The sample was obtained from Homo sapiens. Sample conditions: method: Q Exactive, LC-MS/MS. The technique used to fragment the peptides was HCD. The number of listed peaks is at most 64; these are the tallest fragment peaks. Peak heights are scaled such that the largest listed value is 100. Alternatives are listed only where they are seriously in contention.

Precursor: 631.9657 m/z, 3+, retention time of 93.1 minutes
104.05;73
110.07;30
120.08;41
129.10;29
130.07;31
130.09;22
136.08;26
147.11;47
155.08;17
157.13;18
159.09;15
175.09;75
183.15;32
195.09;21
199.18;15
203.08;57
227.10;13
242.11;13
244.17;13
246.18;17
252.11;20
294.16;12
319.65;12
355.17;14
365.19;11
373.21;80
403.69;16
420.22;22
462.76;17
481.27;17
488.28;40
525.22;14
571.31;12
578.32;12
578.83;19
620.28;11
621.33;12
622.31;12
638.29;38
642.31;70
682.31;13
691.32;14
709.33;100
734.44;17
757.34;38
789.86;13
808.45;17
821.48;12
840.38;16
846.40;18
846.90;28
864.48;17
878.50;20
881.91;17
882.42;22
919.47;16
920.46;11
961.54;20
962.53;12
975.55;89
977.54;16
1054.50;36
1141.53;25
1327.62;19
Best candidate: MAIGGHWSPSLDGPDPEK - firm, 99%
Modified residues: none
Chemical formula: C83H124N22O27S
Mass error: +1.4 ppm
Intensity explained: 50%
Cleavages seen: 10 of 17
Species: Homo sapiens
Order not shown by the fragments: G4-H6, P9-L11, G13-D15, P16-E17
Ion assignments:
147.11 y1 +K
373.21 y3 +PE
642.31 y6 +GPD
757.34 y7 +D
1054.50 y10 +PSL
1141.53 y11 +S
1327.62 y12 +W
789.86 y15++ +GGH
846.40 y16++ +I
881.91 y17++ +A
203.08 b2 +MA
840.38 b8
129.10 y1-H2O
130.09 y1-NH3
130.07 y2-NH3++
175.09 a2
155.08 internal GP
195.09 internal GH
227.10 internal PE
252.11 internal GGH
365.19 internal IGGH
104.05 imm M
110.07 imm H
159.09 imm W
846.90 y16++ 13C
882.42 y17++ 13C